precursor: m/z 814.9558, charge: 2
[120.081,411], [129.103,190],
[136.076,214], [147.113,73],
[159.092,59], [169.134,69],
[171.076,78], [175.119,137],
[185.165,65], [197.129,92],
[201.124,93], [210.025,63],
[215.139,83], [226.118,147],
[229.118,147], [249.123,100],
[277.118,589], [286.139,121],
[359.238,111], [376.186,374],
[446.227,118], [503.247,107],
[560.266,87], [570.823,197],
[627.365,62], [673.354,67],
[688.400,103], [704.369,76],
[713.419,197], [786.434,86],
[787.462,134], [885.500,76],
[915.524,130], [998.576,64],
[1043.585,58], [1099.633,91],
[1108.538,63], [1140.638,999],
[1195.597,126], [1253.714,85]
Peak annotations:
175.119,y1 +R
359.238,y3 +AI
688.400,y6 +TID
787.462,y7 +V
915.524,y8 +Q
1043.585,y9 +Q
1140.638,y10 +P
570.823,y10 2+
1253.714,y11 +L
627.365,y11 2+
277.118,b2 +FE
376.186,b3 +V
249.123,a2
197.129,int TI-H2O
201.124,int VT
215.139,int TI
226.118,int PQ
229.118,int EV
120.081,F immonium
Proposed peptides:
1) FEVLPQQVTIDAIR - 0.99
Mods: none | Formula: C74H121N19O22 | Mass error: +2.3 ppm | Bonds covered: 9 of 13 | Neutral mass: 1627.897 Da

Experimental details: The biological source of the sample is Homo sapiens. Recorded for this sample: material: lung tissue; clinical group: adjacent non-malignant lung tissue; method: nanoLC-MS/MS, Q Exactive Plus, data-dependent, label-free. Fragment ions were generated by HCD.